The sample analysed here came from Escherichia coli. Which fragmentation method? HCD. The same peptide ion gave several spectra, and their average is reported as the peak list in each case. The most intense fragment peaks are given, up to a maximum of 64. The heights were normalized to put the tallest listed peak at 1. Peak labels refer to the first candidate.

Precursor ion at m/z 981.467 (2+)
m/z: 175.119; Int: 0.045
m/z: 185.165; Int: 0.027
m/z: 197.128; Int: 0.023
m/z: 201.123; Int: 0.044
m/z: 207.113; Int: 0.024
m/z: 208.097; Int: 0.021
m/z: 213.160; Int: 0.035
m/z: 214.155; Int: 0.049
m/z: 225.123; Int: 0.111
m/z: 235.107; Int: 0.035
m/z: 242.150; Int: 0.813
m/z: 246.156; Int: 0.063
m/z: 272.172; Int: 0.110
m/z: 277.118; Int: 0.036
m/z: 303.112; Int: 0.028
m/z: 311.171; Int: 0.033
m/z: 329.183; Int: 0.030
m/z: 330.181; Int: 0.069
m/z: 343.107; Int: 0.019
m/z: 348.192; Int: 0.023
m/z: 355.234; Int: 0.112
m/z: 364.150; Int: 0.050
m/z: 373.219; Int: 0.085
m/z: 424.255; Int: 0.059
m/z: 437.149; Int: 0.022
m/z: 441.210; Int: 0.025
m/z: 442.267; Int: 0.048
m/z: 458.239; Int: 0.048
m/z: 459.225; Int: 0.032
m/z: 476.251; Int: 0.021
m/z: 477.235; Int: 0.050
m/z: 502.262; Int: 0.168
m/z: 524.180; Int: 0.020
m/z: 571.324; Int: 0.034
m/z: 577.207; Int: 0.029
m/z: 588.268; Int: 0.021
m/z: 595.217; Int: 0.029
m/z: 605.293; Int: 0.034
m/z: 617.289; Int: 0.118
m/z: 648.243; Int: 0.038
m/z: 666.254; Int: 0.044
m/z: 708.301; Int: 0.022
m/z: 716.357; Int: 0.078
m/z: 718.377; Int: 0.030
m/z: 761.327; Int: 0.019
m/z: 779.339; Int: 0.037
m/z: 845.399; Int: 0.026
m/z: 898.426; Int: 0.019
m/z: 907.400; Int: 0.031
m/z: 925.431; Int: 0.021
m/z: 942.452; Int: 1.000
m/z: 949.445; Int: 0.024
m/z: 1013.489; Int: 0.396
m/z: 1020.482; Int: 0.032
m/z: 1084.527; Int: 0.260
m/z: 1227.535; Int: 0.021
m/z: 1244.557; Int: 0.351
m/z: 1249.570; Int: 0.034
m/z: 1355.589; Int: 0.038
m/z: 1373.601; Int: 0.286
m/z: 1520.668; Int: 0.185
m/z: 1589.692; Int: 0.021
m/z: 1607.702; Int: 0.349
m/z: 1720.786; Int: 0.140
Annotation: 175.12: y1, 201.12: internal IS, 207.11: internal SF-CO, 214.16: a2, 225.12: b2-NH3, 235.11: internal SF, 242.15: b2, 272.17: y2, 277.12: internal FE, 303.11: internal C(cam)AA, 311.17: internal QIS-H2O, 329.18: internal QIS, 330.18: internal ISF-H2O, 348.19: internal ISF, 355.23: b3, 364.15: internal SFE, 373.22: y3, 424.26: b4-H2O, 437.15: internal FEC(cam), 442.27: b4, 476.25: internal QISF, 477.24: internal ISFE, 502.26: y4, 524.18: internal SFEC(cam), 571.32: b5-H2O, 617.29: y5, 716.36: y6, 718.38: b6, 845.40: y7, 925.43: y8-NH3, 942.45: y8, 949.45: b8, 1013.49: y9, 1020.48: b9, 1084.53: y10, 1227.54: y11-NH3, 1244.56: y11, 1355.59: y12-H2O, 1373.60: y12, 1520.67: y13, 1607.70: y14, 1720.79: y15
Call: LQISFEC(cam)AAPEVDETPR
Probability: 99%
Theoretical neutral mass: 1960.9200 Da | Cleavages seen: 15 of 16 | Source protein: 7-methyl-GTP pyrophosphatase (yceF, P0A729) | Species: Escherichia coli | Order not shown by the fragments: L1-Q2